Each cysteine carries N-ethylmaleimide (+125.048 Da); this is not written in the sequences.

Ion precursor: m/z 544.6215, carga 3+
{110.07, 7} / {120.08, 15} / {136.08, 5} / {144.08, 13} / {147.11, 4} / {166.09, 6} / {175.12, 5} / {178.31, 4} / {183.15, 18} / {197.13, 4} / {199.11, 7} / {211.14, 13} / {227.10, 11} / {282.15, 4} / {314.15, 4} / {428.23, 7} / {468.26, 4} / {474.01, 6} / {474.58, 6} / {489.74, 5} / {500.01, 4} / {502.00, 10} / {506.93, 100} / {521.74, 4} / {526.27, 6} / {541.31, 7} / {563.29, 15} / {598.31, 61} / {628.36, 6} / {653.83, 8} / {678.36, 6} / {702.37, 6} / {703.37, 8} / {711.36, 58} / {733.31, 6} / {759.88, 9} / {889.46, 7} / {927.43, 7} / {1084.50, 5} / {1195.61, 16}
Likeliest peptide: LPPEPSGYLHIGH(ox)AK, 70% or none of these, 30%
Neutral mass: 1630.843 Da
Marked peaks:
  110.07 H immonium
  136.08 Y immonium
  147.11 y1
  183.15 a2
  199.11 PE-28 internal
  211.14 b2
  227.10 PE internal
  428.23 y4
  474.58 y13^3
  506.93 y14^3
  541.31 y5
  598.31 y11^2
  653.83 y12-18^2
  678.36 y6
  711.36 y13^2
  759.88 y14^2
  1195.61 y11

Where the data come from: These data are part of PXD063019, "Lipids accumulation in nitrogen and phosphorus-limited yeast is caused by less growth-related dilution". The study covers Yarrowia lipolytica and Rhodotorula toruloides. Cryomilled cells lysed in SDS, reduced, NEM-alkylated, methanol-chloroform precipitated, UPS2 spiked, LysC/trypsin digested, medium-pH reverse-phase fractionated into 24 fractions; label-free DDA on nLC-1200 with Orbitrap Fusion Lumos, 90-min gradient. The sample: strain: IFO0880; material: cells; method: label-free data-dependent acquisition, Orbitrap Fusion Lumos. Digested with trypsin. Fragmentation technique: HCD.